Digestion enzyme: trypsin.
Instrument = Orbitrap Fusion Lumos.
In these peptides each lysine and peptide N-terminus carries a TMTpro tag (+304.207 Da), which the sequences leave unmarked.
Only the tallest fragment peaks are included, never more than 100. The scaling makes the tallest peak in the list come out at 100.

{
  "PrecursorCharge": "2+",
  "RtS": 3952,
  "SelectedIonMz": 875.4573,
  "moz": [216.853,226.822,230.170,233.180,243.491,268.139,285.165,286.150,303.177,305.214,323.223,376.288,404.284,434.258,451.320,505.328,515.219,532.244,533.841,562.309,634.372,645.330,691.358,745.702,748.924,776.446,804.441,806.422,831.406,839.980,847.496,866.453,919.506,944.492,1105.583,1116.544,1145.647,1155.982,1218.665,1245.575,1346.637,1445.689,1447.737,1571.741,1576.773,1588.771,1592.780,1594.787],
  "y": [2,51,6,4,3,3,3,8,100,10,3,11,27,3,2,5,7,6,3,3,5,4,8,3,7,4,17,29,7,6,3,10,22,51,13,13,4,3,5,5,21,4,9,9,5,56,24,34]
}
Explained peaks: y2 (303.177), y4 (532.244), y5 (645.330), y6 (831.406), y7 (944.492), y9 (1116.544), y10 (1245.575), y11 (1346.637), b1 (404.284), b2 (505.328), b3 (634.372), b5 (806.422), b6 (919.506), b7 (1105.583), b8 (1218.665), b10 (1447.737), y2-H2O (285.165), y2-NH3 (286.150), y4-NH3 (515.219), a1 (376.288), p-H2O 2+ (866.453), cleaved tag (305.214)
Possible identities: {"VTEGDIWINDQR": "99%"}
Chemical formula: C70[13C]7H121N19[15N]2O25
Precursor mass error: -1.0 ppm
Matched intensity: 58%
Bond coverage: 8 of 11
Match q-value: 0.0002
Order not shown by the fragments: G4-D5, N9-D10, Q11-R12